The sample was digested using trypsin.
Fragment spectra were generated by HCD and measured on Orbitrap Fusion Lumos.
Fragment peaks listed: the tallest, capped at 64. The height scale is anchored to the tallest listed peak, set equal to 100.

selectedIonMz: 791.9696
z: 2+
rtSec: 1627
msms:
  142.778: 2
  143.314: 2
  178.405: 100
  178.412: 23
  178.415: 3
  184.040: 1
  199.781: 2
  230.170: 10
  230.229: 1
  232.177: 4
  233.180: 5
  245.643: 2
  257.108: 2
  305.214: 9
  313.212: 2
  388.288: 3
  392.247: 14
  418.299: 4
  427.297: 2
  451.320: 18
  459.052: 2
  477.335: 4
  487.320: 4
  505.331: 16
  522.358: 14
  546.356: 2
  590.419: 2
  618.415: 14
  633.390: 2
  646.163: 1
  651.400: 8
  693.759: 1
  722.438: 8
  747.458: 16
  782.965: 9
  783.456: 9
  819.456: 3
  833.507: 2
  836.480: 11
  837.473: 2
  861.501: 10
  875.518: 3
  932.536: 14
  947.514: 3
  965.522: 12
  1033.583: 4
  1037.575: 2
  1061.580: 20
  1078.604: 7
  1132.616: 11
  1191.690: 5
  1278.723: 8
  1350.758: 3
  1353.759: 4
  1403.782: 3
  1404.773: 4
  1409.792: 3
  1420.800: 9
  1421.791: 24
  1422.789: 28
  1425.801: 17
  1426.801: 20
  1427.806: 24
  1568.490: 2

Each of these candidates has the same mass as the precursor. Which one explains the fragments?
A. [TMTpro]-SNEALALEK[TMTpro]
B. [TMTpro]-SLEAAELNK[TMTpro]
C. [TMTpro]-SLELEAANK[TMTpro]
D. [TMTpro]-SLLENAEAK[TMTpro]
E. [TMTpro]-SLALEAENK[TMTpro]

Choose D, [TMTpro]-SLLENAEAK[TMTpro].

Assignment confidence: 99%
Marked peaks:
305.214	intact tag
392.247	b1
451.320	y1
477.335	a2
487.320	b2-H2O
505.331	b2
522.358	y2
590.419	a3
618.415	b3
633.390	y3-H2O
651.400	y3
722.438	y4
747.458	b4
782.965	prec-H2O++
783.456	prec-NH3++
819.456	y5-NH3
833.507	a5
836.480	y5
861.501	b5
932.536	b6
947.514	y6-H2O
965.522	y6
1033.583	a7
1061.580	b7
1078.604	y7
1132.616	b8
1191.690	y8